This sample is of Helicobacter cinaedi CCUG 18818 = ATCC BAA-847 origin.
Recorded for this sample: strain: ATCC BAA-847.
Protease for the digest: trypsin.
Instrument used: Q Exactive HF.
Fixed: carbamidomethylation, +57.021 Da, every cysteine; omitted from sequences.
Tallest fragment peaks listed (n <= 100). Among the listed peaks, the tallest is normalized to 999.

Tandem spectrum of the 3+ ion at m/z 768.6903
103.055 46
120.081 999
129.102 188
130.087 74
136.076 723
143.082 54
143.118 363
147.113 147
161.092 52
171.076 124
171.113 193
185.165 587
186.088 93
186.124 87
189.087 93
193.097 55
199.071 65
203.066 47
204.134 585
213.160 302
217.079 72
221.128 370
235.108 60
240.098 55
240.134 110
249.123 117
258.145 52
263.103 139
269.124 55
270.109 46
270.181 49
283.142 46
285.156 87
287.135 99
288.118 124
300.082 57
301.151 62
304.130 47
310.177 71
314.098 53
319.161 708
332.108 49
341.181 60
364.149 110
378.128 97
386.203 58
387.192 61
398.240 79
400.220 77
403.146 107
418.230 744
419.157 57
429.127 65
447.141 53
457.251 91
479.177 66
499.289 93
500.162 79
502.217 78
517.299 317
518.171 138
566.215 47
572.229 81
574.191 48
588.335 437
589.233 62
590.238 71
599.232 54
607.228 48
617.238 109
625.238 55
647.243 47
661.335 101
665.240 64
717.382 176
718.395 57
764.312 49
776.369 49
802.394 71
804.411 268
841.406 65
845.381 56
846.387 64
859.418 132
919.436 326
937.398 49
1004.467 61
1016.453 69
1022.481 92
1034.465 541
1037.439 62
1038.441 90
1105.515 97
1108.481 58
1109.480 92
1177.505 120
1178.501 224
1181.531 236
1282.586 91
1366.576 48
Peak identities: {"y1": 147.11, "y2": 204.13, "y3": 319.16, "y4": 418.23, "y5": 517.30, "y6": 588.34, "y7": 717.38, "y8": 804.41, "y9": 919.44, "y10": 1034.47, "y11": 1181.53, "y12": 1282.59, "b2": 213.16, "b3": 270.18, "b4": 398.24, "b5": 499.29, "b8": 802.39, "b9": 859.42, "b10": 1022.48, "y1-H2O": 129.10, "y1-NH3": 130.09, "y2-H2O": 186.12, "y3-H2O": 301.15, "y4-H2O": 400.22, "y10-H2O": 1016.45, "y20-H2O++": 1037.44, "b9-H2O": 841.41, "b10-H2O": 1004.47, "b11-H2O": 1105.52, "a2": 185.17, "internal-AV-CO": 143.12, "internal-TS-CO": 161.09, "internal-TS-H2O": 171.08, "internal-AV": 171.11, "internal-GQ": 186.09, "internal-TS": 189.09, "internal-DS": 203.07, "internal-TF-CO": 221.13, "internal-FD-CO": 235.11, "internal-TF": 249.12, "internal-FD": 263.10, "internal-GQT-H2O": 269.12, "internal-SEA-H2O": 270.11, "internal-VGQ": 285.16, "internal-GQT": 287.14, "internal-SEA": 288.12, "internal-DSE-H2O": 314.10, "internal-DSE": 332.11, "internal-TFD": 364.15, "internal-FDD": 378.13, "internal-VGQT": 386.20, "internal-DSEA": 403.15, "internal-TFDD": 479.18, "Imm-F": 120.08, "Imm-Y": 136.08}
Peptide call: IVGQTSTDGYTFDDSEAVVDGK (confidence 99%)
Molecular formula: C98H150N24O40; Theoretical neutral mass: 2303.0441 Da; Intensity explained: 78%; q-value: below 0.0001; Protein: Flavodoxin (fldA, A0AAI8MQU1); Protein's organism: Helicobacter cinaedi; Neutral mass: 2303.049 Da; Order not shown by the fragments: I1-V2, S6-D8